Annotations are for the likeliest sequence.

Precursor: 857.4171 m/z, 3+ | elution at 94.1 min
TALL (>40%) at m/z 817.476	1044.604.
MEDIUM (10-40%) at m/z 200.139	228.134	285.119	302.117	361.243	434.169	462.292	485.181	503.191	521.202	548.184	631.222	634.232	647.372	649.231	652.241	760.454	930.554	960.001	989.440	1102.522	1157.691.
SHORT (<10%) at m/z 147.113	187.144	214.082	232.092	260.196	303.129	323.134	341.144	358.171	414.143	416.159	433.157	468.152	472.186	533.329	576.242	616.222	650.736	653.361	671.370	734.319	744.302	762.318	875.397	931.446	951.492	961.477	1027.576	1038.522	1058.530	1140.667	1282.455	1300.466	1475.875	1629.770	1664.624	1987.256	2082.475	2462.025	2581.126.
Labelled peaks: y1 = 147.11 | internal LN-CO = 200.14 | b3-H2O = 214.08 | internal LN = 228.13 | b3 = 232.09 | y2 = 260.20 | b4-H2O = 285.12 | b4 = 303.13 | y3 = 361.24 | b5-H2O = 416.16 | internal PGMM[Oxidation] = 433.16 | b5 = 434.17 | y4 = 462.29 | b6-H2O = 503.19 | b6 = 521.20 | y5 = 533.33 | internal PGMM[Oxidation]D = 548.18 | b7-H2O = 634.23 | y6 = 647.37 | internal PGMM[Oxidation]DT = 649.23 | b7 = 652.24 | y7 = 760.45 | y8 = 817.48 | y9 = 930.55 | y18-NH3²⁺ = 951.49 | y18²⁺ = 960.00 | y10-NH3 = 1027.58 | y10 = 1044.60 | y11-NH3 = 1140.67 | y11 = 1157.69 | b13-H2O = 1282.46 | b13 = 1300.47
Candidates, best first:
1) SGSAMSMPGMM[Oxidation]DTILNLGLNATTLK, 50%
2) SGSAMSMPGM[Oxidation]MDTILNLGLNATTLK, 45%
The fragments leave the site open.
Source protein: Pyruvate, phosphate dikinase (THSYN_04510, A0A2K8U4G1)
Position in protein: 98-122
Taxon: Candidatus Thiodictyon
Neutral mass: 2569.229 Da

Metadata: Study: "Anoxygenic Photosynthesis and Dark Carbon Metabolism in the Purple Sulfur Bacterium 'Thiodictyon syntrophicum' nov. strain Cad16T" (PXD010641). The specimen is from Candidatus Thiodictyon syntrophicum str. Cad16. Sample details: strain: Cad16T; genome: GCA_002813775.1; material: cells from in situ dialysis bag culture; medium: autotrophic Pfennig's medium II; setting: Lake Cadagno chemocline, in situ. Peptides were generated by digestion with trypsin. The instrument in this experiment was Q Exactive; ions were fragmented by HCD.